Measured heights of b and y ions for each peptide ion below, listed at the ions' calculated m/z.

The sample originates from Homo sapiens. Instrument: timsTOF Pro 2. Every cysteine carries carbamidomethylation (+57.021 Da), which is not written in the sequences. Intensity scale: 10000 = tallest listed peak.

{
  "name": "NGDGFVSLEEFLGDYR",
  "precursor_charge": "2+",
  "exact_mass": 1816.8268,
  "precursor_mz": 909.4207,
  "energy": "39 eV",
  "mass": [287.099,338.182,344.120,453.209,491.188,510.231,590.257,623.315,677.289,770.383,790.373,899.426,919.416,1028.468,1048.458,1141.552,1195.527,1228.584,1308.611,1327.653,1646.770],
  "y": [4348,5220,3999,3914,5220,10000,6523,4260,2435,9824,6089,5132,870,9043,1130,3914,2435,4348,5654,4783,3740],
  "ion": ["b3","y2","b4","y3","b5","y4","b6","y5","b7","y6","b8","y7","b9","y8","b10","y9","b11","y10","b12","y11","y14"]
}

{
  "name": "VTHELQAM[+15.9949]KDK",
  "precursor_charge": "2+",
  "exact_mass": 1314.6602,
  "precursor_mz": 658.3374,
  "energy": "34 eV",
  "mass": [262.140,338.182,390.235,467.225,537.270,580.309,608.307,736.366,779.405,849.450,926.440,978.492],
  "y": [10000,4470,4941,6001,8354,6001,5293,6943,1647,3999,3999,1412],
  "ion": ["y2","b3","y3","b4","y4","b5","y5","y6","b7","y7","b8","y8"]
}

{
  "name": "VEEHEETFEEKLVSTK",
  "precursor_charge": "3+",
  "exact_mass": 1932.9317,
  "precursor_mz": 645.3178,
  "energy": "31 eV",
  "mass": [335.193,358.161,402.745,467.266,495.220,547.345,565.735,591.324,624.262,630.257,655.846,675.440,694.304,720.367,750.846,753.305,788.896,800.380,804.483,853.418,854.353,894.420,917.939,933.525,1001.421,1080.594,1130.464,1181.641,1259.506],
  "y": [6338,6973,7466,5635,4788,6338,6548,3169,2394,1971,4788,10000,4719,4719,4226,3450,4719,2042,2465,4578,4014,775,7041,4155,4436,4648,4929,3591,916],
  "ion": ["y3","b3","y7^2","y8^2","b4","y5","b9^2","y10^2","b5","b10^2","y11^2","y6","b11^2","y12^2","b12^2","b6","y13^2","b13^2","y7","y14^2","b7","b15^2","y15^2","y8","b8","y9","b9","y10","b10"]
}

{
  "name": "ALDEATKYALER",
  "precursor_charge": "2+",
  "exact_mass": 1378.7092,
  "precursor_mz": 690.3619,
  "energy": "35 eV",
  "mass": [300.155,429.198,488.283,500.235,601.283,651.346,729.378,779.441,880.489,892.441,951.526,963.478,1076.562,1080.568,1195.595],
  "y": [4919,9756,4919,3953,4114,8145,3708,3628,9111,1854,10000,3792,806,887,4597],
  "ion": ["b3","b4","y4","b5","b6","y5","b7","y6","y7","b8","y8","b9","b10","y9","y10"]
}